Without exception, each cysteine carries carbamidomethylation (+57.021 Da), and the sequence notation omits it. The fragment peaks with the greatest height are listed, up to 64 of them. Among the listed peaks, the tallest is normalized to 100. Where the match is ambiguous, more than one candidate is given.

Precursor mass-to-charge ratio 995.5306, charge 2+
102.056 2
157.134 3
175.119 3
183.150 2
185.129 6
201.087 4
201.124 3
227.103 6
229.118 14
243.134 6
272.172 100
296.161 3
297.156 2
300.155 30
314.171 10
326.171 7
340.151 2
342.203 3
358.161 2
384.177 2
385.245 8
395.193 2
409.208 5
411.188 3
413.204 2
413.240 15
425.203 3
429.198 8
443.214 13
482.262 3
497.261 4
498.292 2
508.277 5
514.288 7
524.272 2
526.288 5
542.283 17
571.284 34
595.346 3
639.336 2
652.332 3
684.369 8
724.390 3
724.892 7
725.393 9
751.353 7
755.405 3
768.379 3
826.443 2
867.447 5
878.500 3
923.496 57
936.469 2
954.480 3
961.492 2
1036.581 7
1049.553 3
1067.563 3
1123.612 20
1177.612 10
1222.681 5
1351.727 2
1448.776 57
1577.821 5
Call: VEALEPEVSLPAALPSDPR
How sure: 99%
PTMs: none
Explained intensity: 86%
Cleavages seen: 15 of 18
Source protein: Immediate early response gene 2 protein (IER2, Q9BTL4)
Protein positions: 52-70
Precursor neutral mass: 1989.047 Da
Explained peaks:
- 102.056: imm E
- 157.134: int AL-CO
- 175.119: y1
- 185.129: int AL
- 201.087: int EA
- 201.124: a2
- 227.103: int EP
- 229.118: b2
- 243.134: int LE
- 272.172: y2
- 296.161: int EAL-H2O
- 300.155: b3
- 314.171: int EAL
- 326.171: int PEV
- 385.245: a4
- 413.204: int PEVS
- 413.240: b4
- 443.214: int EALE
- 514.288: a5
- 524.272: b5-H2O
- 526.288: int PEVSL
- 542.283: b5
- 571.284: y5
- 639.336: b6
- 684.369: y6
- 724.892: y14²⁺
- 725.393: y14²⁺ iso1
- 755.405: y7
- 768.379: b7
- 826.443: y8
- 867.447: b8
- 923.496: y9
- 936.469: b9-H2O
- 954.480: b9
- 1036.581: y10
- 1049.553: b10-H2O
- 1067.563: b10
- 1123.612: y11
- 1222.681: y12
- 1351.727: y13
- 1448.776: y14
- 1577.821: y15

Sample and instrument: The biological material was derived from Homo sapiens. Sample details: strain: U2OS; material: cells; method: Q Exactive HF; fraction: F3. Proteins were subjected to digestion with trypsin. Fragmented using HCD.